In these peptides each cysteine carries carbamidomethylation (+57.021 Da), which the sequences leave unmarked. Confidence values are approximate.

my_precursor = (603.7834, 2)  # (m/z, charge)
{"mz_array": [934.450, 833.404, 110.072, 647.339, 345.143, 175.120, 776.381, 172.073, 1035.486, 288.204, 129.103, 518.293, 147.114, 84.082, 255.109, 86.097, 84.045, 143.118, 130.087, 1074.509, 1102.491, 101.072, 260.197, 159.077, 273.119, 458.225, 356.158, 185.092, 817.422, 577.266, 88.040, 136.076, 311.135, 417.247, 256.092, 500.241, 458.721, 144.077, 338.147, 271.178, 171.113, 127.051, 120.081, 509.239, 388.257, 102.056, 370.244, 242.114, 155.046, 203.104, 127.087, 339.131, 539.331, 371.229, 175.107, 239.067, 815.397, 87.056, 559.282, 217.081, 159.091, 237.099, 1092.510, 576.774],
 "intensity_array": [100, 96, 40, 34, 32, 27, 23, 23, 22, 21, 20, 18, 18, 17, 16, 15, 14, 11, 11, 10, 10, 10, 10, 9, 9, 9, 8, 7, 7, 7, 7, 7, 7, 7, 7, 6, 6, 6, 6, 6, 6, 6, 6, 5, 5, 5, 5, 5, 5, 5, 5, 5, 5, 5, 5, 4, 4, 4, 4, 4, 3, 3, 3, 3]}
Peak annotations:
* 175.12 = y1+
* 288.20 = y2+
* 417.25 = y3+
* 518.29 = y4+
* 647.34 = y5+
* 776.38 = y6+
* 833.40 = y7+
* 934.45 = y8+
* 1035.49 = y9+
* 1092.51 = y10+
* 172.07 = b2+
* 273.12 = b3+
* 271.18 = y2-NH3+
* 815.40 = y7-H2O+
* 458.72 = y8-H2O++
* 509.24 = y9-H2O++
* 1074.51 = y10-H2O+
* 155.05 = b2-NH3+
* 255.11 = b3-H2O+
* 256.09 = b3-NH3+
* 356.16 = b4-H2O+
* 87.06 = a1+
* 144.08 = a2+
* 159.08 = int. GT
* 175.11 = int. TT-CO
* 185.09 = int. TT-H2O
* 203.10 = int. TT
* 84.05 = imm E-H2O
* 86.10 = imm L/I
* 102.06 = imm E
Suggested sequence: NGTTGEETELR, probability 99%
PTMs: none | Calculated mass: 1205.5524 Da | Bonds covered: 10 of 10 | Measured neutral mass: 1205.552 Da | Order not shown by the fragments: none

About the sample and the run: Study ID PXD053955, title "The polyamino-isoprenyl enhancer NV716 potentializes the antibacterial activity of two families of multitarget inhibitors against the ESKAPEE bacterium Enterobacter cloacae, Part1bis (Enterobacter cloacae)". The material is from Enterobacter cloacae. Sample details: strain: ATCC 23355; material: cell lysate; extract: streptavidin enrichment of click-labelled proteins. The enzyme used for digestion was trypsin. Instrument of acquisition: Q Exactive Plus. Fragment peaks have been charge-reduced to 1+ wherever their charge could be determined.